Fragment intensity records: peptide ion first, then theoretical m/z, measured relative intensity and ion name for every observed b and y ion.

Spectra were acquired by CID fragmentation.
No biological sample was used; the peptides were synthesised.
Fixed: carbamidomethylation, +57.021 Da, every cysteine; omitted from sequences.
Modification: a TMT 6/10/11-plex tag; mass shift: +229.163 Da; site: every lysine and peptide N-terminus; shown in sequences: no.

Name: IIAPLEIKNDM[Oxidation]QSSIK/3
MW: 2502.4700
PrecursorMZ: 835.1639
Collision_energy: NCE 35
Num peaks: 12
343.254 33 b_1
376.276 17 y_1
456.338 33 b_2
527.375 50 b_3
668.952 17 b_8 2+
783.487 100 b_10 2+
819.468 17 y_10 2+
866.555 17 b_6
938.518 33 y_6
989.058 33 y_13 2+
1024.577 17 y_14 2+
1081.119 67 y_15 2+

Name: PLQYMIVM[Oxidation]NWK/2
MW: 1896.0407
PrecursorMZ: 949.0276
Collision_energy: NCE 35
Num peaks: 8
376.276 33 y_1
568.366 67 b_3
676.398 33 y_3
731.429 67 b_4
862.469 67 b_5
922.502 33 y_5
975.553 100 b_6
1074.622 67 b_7

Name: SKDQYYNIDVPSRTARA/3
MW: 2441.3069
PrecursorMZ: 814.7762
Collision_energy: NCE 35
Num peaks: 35
317.202 1 b_1
379.717 4 y_7 2+
395.247 18 b_3 2+
418.241 2 y_4
429.251 100 y_8 2+
459.276 4 b_4 2+
486.765 1 y_9 2+
540.808 8 b_5 2+
543.307 2 y_10 2+
622.340 7 b_6 2+
674.460 2 b_2
679.361 28 b_7 2+
681.860 2 y_12 2+
735.903 12 b_8 2+
758.427 7 y_7
763.392 7 y_13 2+
789.487 36 b_3
793.417 78 b_9 2+
827.421 19 y_14 2+
842.951 9 b_10 2+
857.495 10 y_8
884.934 2 y_15 2+
917.546 1 b_4
972.522 3 y_9
1013.044 3 b_13 2+
1063.563 3 y_16 2+
1080.609 2 b_5
1085.606 1 y_10
1099.086 6 b_15 2+
1243.672 1 b_6
1357.715 2 b_7
1470.799 2 b_8
1585.826 36 b_9
1653.834 1 y_14
1684.895 1 b_10

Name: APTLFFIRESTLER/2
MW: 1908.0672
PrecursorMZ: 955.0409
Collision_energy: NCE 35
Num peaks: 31
301.207 18 b_1
417.246 5 y_3
445.738 8 y_7 2+
499.308 5 b_3
518.293 3 y_4
575.814 5 y_9 2+
588.361 8 b_8 2+
605.325 49 y_5
612.392 10 b_4
652.882 3 b_9 2+
696.398 5 b_10 2+
705.891 5 y_11 2+
734.368 21 y_6
746.922 10 b_11 2+
756.414 5 y_12 2+
759.460 15 b_5
803.464 10 b_12 2+
804.941 31 y_13 2+
867.985 64 b_13 2+
890.469 13 y_7
906.529 31 b_6
1003.553 5 y_8
1019.613 13 b_7
1150.621 8 y_9
1175.714 13 b_8
1297.690 5 y_10
1304.756 36 b_9
1410.774 10 y_11
1605.920 5 b_12
1608.874 13 y_13
1734.963 100 b_13

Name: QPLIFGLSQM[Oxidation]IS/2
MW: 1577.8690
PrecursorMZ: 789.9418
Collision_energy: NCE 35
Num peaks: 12
366.169 1 y_3
581.260 6 y_5
681.450 100 b_4
694.344 2 y_6
751.365 9 y_7
828.518 13 b_5
885.540 2 b_6
898.434 5 y_8
998.624 16 b_7
1085.656 4 b_8
1213.714 4 b_9
1360.750 2 b_10

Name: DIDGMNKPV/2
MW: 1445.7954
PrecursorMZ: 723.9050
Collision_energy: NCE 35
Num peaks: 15
345.197 20 b_1
458.281 9 b_2
572.397 10 y_3
573.308 100 b_3
616.839 68 b_7 2+
630.330 6 b_4
665.365 7 b_8 2+
686.440 9 y_4
761.370 6 b_5
817.480 3 y_5
874.502 79 y_6
875.413 39 b_6
989.529 12 y_7
1102.613 10 y_8
1232.671 2 b_7

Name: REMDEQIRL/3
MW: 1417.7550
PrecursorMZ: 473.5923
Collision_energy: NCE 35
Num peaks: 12
288.203 5 y_2
381.194 100 b_4 2+
386.271 5 b_1
387.211 5 y_6 2+
401.287 10 y_3
445.716 25 b_5 2+
452.731 15 y_7 2+
509.745 25 b_6 2+
529.346 15 y_4
566.287 15 b_7 2+
644.337 10 b_8 2+
658.388 35 y_5

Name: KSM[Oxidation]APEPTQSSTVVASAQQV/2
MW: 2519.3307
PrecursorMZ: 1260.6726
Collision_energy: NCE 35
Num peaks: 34
532.273 3 y_5
587.428 11 b_1
603.310 8 y_6
674.460 6 b_2
702.378 9 y_7
766.413 5 b_10 2+
801.446 6 y_8
809.929 3 b_11 2+
821.496 8 b_3
860.453 22 b_12 2+
892.533 29 b_4
902.494 3 y_9
909.987 65 b_13 2+
959.521 94 b_14 2+
989.585 3 b_5
995.040 88 b_15 2+
1038.556 35 b_16 2+
1074.075 14 b_17 2+
1076.558 3 y_11
1118.628 62 b_6
1138.104 68 b_18 2+
1202.133 100 b_19 2+
1316.728 9 b_8
1402.717 25 y_14
1444.787 17 b_9
1531.819 9 b_10
1618.851 5 b_11
1628.813 14 y_16
1699.850 5 y_17
1719.899 6 b_12
1818.967 23 b_13
1918.036 28 b_14
1933.917 2 y_19
1989.073 9 b_15

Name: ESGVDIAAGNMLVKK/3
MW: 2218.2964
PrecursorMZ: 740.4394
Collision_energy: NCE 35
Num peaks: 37
359.213 21 b_1
367.270 8 y_2 2+
376.276 56 y_1
416.805 10 y_3 2+
446.245 10 b_2
473.347 24 y_4 2+
503.266 19 b_3
538.867 25 y_5 2+
595.888 16 y_6 2+
602.335 21 b_4
624.399 33 y_7 2+
659.918 25 y_8 2+
695.436 36 y_9 2+
717.362 100 b_5
733.534 44 y_2
751.978 56 y_10 2+
809.492 32 y_11 2+
830.446 24 b_6
832.602 35 y_3
859.026 6 y_12 2+
887.537 19 y_13 2+
901.483 25 b_7
922.521 41 b_14 2+
931.053 21 y_14 2+
945.686 27 y_4
972.520 8 b_8
1029.541 17 b_9
1076.727 10 y_5
1143.584 11 b_10
1190.770 6 y_6
1247.791 8 y_7
1274.625 6 b_11
1318.828 5 y_8
1387.709 5 b_12
1389.865 2 y_9
1486.777 8 b_13
1502.949 2 y_10

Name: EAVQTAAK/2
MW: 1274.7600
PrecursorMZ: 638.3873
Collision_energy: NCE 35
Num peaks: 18
310.202 1 y_4 2+
359.213 52 b_1
374.232 8 y_5 2+
376.276 100 y_1
423.766 2 y_6 2+
430.250 66 b_2
447.313 58 y_2
459.285 5 y_7 2+
518.350 53 y_3
529.318 80 b_3
619.398 72 y_4
657.377 46 b_4
747.456 73 y_5
758.425 28 b_5
829.462 35 b_6
846.525 39 y_6
900.499 33 b_7
917.562 55 y_7